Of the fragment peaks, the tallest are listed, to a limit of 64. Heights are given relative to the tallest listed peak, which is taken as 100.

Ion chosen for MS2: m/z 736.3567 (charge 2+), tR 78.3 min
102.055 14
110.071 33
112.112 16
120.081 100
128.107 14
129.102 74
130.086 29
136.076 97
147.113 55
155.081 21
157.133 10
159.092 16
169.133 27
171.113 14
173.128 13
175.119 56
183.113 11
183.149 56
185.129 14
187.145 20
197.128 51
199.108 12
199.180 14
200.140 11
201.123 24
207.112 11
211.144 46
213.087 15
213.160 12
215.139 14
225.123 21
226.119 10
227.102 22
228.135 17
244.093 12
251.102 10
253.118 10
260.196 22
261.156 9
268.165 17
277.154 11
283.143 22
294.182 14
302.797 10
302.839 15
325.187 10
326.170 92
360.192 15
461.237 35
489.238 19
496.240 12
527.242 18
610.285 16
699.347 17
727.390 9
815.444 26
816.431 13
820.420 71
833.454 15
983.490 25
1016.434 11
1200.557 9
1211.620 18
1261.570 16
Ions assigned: 147.113 is y1, 294.182 is y2, 496.240 is y4, 610.285 is y5, 820.420 is y7, 983.490 is y8, 1261.570 is y10, 211.144 is b2, 326.170 is b3, 489.238 is b4, 129.102 is y1-H2O, 130.086 is y1-NH3, 277.154 is y2-NH3, 112.112 is a1, 183.149 is a2, 461.237 is a4, 200.140 is int(IN-CO), 228.135 is int(IN), 325.187 is int(PIN), 527.242 is int(PINSD), 120.081 is F immonium, 136.076 is Y immonium
First choice: (+26)-LADYYPINSDFK, 0.85
Modified residues: an acetaldehyde adduct on the N-terminus
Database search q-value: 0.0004
Protein: Electrogenic sodium bicarbonate cotransporter 1 (Slc4a4, O88343)
Location: 607-618
Taxon: Mus musculus

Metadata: This sample is of Mus musculus origin. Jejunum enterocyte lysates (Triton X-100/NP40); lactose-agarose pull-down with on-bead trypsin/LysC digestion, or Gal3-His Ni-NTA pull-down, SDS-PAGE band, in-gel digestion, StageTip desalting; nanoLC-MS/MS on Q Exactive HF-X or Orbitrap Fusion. Conditions of this sample: strain: C57BL/6; material: jejunum enterocytes. Proteolytic enzyme: trypsin. Ions fragmented via HCD.